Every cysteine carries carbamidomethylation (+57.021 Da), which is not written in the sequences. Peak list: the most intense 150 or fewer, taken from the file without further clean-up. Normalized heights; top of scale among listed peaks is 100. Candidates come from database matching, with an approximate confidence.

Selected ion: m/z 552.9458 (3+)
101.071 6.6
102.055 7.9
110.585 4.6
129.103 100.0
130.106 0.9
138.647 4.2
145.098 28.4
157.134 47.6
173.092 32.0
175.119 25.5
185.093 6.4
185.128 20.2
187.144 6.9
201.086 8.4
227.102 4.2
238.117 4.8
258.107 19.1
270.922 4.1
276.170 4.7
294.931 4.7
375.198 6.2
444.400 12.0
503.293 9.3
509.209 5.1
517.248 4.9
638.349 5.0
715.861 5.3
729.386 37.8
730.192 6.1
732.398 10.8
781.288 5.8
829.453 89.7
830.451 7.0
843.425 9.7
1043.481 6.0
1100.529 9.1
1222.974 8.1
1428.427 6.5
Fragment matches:
| m/z | ion |
|---|---|
| 175.119 | y1 |
| 375.198 | y3 |
| 503.293 | y4 |
| 729.386 | y6 |
| 843.425 | y7 |
| 1100.529 | y10 |
| 185.128 | b2 |
| 157.134 | a2 |
| 258.107 | int AEG |
| 102.055 | imm E |
Proposed sequence: AITAAEGAENPEKAER (90%)
Modified residues: none
Chemical formula: C68H113N21O27
Calculated mass: 1655.8115 Da
Error: +2.5 ppm
Share of listed intensity explained: 33%
Bond coverage: 7 of 15
Residues the ladder does not order: A1-I2, T3-E6, G7-E9, P11-E12, A14-E15

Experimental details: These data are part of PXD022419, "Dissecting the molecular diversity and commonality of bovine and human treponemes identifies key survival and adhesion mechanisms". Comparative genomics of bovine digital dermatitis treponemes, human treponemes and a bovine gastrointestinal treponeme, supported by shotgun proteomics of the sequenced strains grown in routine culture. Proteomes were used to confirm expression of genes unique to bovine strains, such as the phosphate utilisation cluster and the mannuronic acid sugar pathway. Sample details: material: cell pellet. The proteins were cleaved with trypsin. Note that the instrument was Q Exactive.